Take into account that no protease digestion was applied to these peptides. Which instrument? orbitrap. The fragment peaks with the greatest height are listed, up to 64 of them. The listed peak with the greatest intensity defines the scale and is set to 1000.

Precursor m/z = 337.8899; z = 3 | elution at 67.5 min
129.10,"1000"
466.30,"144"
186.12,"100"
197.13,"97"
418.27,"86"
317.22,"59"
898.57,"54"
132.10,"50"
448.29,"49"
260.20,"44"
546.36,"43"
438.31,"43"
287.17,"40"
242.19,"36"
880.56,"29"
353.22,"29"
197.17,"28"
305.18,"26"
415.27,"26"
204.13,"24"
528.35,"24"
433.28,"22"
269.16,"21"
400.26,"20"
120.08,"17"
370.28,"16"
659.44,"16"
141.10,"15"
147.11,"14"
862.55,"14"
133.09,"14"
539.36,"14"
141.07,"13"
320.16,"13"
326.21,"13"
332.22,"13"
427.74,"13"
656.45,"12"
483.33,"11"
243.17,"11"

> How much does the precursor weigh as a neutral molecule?
With 1.00728 as the proton mass, (m/z − 1.00728) × 3 = 1010.648 Da.

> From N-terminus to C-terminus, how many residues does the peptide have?
Peptide length = 9 residues.

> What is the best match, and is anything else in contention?
[Gln->pyro-Glu]-QLKLKTGKL
Probability: 0.99

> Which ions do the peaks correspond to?
132.10 (y(1)) | 197.13 (a(2)) | 242.19 (y(2)-H2O) | 243.17 (y(2)-NH3) | 260.20 (y(2)) | 269.16 (internal-KTG-H2O) | 287.17 (internal-KTG) | 317.22 (y(3)) | 332.22 (precursor-NH3^3) | 353.22 (b(3)) | 370.28 (internal-KLK) | 400.26 (y(4)-H2O) | 415.27 (internal-KTGK) | 418.27 (y(4)) | 438.31 (a(4)) | 448.29 (b(4)-H2O) | 466.30 (b(4)) | 528.35 (y(5)-H2O) | 546.36 (y(5)) | 862.55 (b(8)-H2O) | 880.56 (b(8))

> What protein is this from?
Cathepsin S (CTSS, P25774), residues 151 to 159.